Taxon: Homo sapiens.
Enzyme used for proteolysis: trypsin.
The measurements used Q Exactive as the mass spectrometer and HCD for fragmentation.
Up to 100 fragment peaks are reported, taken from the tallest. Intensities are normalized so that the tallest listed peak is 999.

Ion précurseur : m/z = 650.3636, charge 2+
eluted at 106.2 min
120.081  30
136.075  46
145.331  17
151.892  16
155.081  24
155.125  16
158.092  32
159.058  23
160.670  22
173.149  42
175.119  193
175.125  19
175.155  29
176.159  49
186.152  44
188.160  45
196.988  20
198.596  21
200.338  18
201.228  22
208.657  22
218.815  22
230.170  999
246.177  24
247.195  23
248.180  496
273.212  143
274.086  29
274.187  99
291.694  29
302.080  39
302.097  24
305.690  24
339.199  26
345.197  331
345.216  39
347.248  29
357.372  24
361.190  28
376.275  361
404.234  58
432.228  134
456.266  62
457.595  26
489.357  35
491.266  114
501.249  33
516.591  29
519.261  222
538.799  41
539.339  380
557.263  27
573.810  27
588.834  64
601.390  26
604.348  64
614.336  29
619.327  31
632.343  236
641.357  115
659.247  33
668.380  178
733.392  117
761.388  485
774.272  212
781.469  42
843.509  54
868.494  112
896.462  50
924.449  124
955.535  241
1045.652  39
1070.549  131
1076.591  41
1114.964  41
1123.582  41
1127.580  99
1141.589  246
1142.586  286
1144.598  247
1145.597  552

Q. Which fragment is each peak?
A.
  376.28 y1
  539.34 y2
  668.38 y3
  781.47 y4
  868.49 y5
  955.54 y6
  345.20 b1
  432.23 b2
  519.26 b3
  632.34 b4
  761.39 b5
  924.45 b6
  501.25 b3-H2O
  614.34 b4-H2O
  404.23 a2
  491.27 a3
  604.35 a4
  733.39 a5
  641.36 precursor-H2O(2+)
  136.08 imm(Y)
  230.17 whole tag

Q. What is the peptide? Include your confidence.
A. (tmt)-DSSLEYK(tmt)
Est. probability: 0.99